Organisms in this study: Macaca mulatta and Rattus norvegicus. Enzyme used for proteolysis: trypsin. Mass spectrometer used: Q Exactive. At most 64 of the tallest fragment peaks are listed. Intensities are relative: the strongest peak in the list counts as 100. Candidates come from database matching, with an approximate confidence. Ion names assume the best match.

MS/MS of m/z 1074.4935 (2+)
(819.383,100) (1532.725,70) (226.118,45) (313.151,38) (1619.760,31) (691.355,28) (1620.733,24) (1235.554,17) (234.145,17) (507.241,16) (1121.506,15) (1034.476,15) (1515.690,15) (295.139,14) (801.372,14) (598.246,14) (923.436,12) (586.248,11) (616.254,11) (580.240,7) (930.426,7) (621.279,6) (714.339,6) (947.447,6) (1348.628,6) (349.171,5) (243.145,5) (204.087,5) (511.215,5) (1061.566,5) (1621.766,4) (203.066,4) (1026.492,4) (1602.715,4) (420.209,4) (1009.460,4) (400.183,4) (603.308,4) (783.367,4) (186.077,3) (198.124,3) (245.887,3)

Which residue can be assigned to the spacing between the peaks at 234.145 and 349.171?
The separation is 115.026, consistent with aspartate (D) at residue mass 115.027.

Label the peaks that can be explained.
234.145 is y2; 349.171 is y3; 420.209 is y4; 507.241 is y5; 621.279 is y6; 819.383 is y8; 947.447 is y9; 1034.476 is y10; 1121.506 is y11; 1235.554 is y12; 1348.628 is y13; 1532.725 is y15; 1619.760 is y16; 203.066 is b2; 616.254 is b6; 801.372 is y8-H2O; 930.426 is y9-NH3; 1515.690 is y15-NH3; 1602.715 is y16-NH3; 511.215 is b5-H2O; 598.246 is b6-H2O; 1009.460 is b10-H2O; 198.124 is internal-PQ-CO; 226.118 is internal-PQ; 295.139 is internal-PQS-H2O; 313.151 is internal-PQS; 400.183 is internal-QSPS; 586.248 is internal-PTNSAD

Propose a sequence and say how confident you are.
SDTPQSPSLNSSQPTNSADSK
Match probability: 90%

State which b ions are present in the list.
b2 and b6.

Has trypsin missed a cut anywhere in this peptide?
There are none.